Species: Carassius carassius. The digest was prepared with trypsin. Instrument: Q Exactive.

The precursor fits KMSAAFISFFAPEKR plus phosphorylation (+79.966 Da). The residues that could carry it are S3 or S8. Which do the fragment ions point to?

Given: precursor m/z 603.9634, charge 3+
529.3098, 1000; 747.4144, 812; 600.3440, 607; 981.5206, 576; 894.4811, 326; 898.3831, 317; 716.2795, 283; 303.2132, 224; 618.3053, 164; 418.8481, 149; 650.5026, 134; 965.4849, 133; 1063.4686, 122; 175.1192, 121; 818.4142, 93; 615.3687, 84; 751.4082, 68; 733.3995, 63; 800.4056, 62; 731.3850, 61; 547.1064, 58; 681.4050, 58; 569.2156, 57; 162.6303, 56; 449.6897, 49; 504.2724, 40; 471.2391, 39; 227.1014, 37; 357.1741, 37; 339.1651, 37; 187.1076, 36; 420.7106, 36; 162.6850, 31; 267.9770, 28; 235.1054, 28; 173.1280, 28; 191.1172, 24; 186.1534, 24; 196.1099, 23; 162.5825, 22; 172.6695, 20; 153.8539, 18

Site = S3; peptide = KMS[+79.9663]AAFISFFAPEKR. Judged by b5 at 569.2156, b6 at 716.2795 and y8 at 981.5206, the fit is to S3 and not to S8.

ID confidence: 99%
Matched peaks: 529.31 [y4], 747.41 [y6], 600.34 [y5], 981.52 [y8], 894.48 [y7], 898.38 [b8-H2O], 716.28 [b6], 303.21 [y2], 618.31 [b6-H3PO4], 965.48 [b9-H3PO4], 1063.47 [b9], 175.12 [y1], 818.41 [b8-H3PO4], 731.39 [b7-H3PO4], 569.22 [b5], 471.24 [b5-H3PO4], 227.10 [int(PE)], 235.11 [int(SF)]